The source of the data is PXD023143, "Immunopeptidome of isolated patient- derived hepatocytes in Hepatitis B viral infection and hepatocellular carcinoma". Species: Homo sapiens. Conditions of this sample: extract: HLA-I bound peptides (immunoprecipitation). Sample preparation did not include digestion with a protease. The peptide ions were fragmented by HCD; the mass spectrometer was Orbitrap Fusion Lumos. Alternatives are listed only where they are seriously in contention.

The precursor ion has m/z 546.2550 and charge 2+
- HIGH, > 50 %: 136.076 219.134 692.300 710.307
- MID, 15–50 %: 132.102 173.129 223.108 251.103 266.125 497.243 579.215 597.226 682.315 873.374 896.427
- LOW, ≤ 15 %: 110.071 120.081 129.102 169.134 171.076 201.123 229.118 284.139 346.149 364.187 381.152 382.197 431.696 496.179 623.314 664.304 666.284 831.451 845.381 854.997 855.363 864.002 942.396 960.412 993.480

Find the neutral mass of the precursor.
In daltons, 1090.495, from (m/z − 1.00728) × 2.

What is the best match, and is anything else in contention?
HENDTIYSL
Probability: 99%

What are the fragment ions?
110.071 imm(H), 132.102 y1, 136.076 imm(Y), 201.123 y2-H2O, 219.134 y2, 223.108 internal YS-CO, 251.103 internal YS, 364.187 y3-H2O, 381.152 b3, 382.197 y3, 496.179 b4, 579.215 b5-H2O, 597.226 b5, 682.315 a6, 692.300 b6-H2O, 710.307 b6, 845.381 a7, 855.363 b7-H2O, 873.374 b7, 942.396 b8-H2O, 960.412 b8